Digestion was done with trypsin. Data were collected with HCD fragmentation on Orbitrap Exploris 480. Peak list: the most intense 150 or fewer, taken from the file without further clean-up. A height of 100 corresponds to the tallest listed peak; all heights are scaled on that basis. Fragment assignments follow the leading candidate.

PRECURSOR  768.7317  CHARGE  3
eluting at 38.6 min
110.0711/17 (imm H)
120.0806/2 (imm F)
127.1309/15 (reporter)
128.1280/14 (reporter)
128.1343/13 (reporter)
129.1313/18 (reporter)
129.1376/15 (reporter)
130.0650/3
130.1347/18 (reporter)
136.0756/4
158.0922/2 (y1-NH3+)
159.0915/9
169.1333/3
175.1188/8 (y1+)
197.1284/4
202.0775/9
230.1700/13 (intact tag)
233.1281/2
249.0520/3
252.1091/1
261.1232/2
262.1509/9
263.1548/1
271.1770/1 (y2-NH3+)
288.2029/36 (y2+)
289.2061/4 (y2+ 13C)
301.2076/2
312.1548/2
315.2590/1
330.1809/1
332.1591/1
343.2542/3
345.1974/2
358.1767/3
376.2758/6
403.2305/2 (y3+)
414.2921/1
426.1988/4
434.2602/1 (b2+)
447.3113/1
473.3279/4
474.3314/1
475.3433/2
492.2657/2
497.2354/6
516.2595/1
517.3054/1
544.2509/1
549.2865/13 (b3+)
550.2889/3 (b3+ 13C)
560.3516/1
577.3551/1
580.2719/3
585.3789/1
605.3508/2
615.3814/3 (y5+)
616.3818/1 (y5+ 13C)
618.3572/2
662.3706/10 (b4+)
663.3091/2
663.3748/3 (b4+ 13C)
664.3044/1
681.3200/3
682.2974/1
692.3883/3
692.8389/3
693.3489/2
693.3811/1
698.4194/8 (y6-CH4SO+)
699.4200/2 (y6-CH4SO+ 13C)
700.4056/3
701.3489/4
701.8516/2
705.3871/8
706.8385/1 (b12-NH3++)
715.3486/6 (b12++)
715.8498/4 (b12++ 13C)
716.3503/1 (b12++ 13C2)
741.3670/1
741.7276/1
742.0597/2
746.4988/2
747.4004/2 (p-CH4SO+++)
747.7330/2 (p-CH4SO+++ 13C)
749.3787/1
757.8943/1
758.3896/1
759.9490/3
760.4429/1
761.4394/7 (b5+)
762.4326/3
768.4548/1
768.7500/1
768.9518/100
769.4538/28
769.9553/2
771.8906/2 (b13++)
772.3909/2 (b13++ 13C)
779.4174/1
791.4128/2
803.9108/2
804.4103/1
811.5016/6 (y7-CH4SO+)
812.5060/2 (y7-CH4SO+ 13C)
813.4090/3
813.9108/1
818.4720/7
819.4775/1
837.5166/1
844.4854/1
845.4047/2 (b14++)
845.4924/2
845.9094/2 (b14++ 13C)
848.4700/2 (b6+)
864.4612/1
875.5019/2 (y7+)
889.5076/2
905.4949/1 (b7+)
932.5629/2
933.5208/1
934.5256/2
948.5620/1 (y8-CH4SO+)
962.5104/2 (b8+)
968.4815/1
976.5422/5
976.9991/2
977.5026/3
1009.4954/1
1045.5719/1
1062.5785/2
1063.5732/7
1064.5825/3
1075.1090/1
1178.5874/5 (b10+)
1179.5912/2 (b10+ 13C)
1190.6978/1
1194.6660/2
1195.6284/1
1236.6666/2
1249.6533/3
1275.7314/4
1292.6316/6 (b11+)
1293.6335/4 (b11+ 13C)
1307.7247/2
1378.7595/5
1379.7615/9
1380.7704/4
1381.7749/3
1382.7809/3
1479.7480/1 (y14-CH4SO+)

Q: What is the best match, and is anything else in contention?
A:
1) (tmt)-GFDIVSGGTDNHLM(ox)LVDLR (confident, 99%)

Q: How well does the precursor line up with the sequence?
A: theoretical_mz=768.7334; error=-2.2 ppm.